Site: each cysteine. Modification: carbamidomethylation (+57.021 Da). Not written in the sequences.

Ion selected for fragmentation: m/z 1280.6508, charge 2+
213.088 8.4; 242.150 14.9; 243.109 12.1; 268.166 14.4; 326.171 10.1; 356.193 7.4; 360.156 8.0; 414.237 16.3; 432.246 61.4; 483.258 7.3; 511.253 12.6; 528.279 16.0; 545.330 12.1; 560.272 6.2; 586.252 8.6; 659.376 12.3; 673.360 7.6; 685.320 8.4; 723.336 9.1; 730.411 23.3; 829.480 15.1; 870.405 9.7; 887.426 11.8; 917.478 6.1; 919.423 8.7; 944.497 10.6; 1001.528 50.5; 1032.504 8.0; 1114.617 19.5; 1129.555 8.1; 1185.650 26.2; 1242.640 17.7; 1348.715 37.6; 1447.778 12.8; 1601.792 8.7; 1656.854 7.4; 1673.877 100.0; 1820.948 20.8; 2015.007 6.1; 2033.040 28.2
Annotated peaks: 432.246 -> y4; 545.330 -> y5 +L; 659.376 -> y6 +N; 730.411 -> y7 +A; 829.480 -> y8 +V; 1001.528 -> y10 +GD; 1114.617 -> y11 +I; 1185.650 -> y12 +A; 1348.715 -> y13 +Y; 1447.778 -> y14 +V; 1673.877 -> y16 +PE; 1820.948 -> y17 +F; 2033.040 -> y19 +PD; 414.237 -> b4; 528.279 -> b5 +N; 887.426 -> b8 +PDF; 1656.854 -> y16-NH3; 2015.007 -> y19-H2O; 1129.555 -> y21-NH3++; 268.166 -> b3-H2O; 511.253 -> b5-NH3; 723.336 -> b7-NH3; 870.405 -> b8-NH3; 213.088 -> int. PD; 242.150 -> int. LQ; 243.109 -> int. QN; 326.171 -> int. PEV; 356.193 -> int. LQN; 360.156 -> int. PDF; 560.272 -> int. PEVYA; 586.252 -> int. PDFPE; 673.360 -> int. PEVYAI; 685.320 -> int. PDFPEV
Peptide matches:
1) ATLQNPDFPEVYAIGDVANLPTSK (confidence 99%)
Formula: C115H178N28O38 | Explained intensity: 90% | Bonds covered: 14 of 23 | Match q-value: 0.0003 | Protein match: Sulfide dehydrogenase (Flavocytochrome c) flavoprotein chain (fccB, A0ABY3Z4M0) | Position in protein: 286-309 | Species: Streptomyces rimosus | Precursor neutral mass: 2559.287 Da | Order not fixed by the main ion series: A1-Q4, P6-D7, P9-E10, G15-D16, P21-K24

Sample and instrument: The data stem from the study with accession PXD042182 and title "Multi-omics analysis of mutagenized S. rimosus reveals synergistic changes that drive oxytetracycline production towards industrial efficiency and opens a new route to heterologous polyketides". This sample is of Streptomyces rimosus subsp. rimosus origin. Recorded for this sample: material: cells. The digestion used trypsin. The mass spectrometer was Q Exactive HF. Note that fragments of known charge are reported as if singly charged.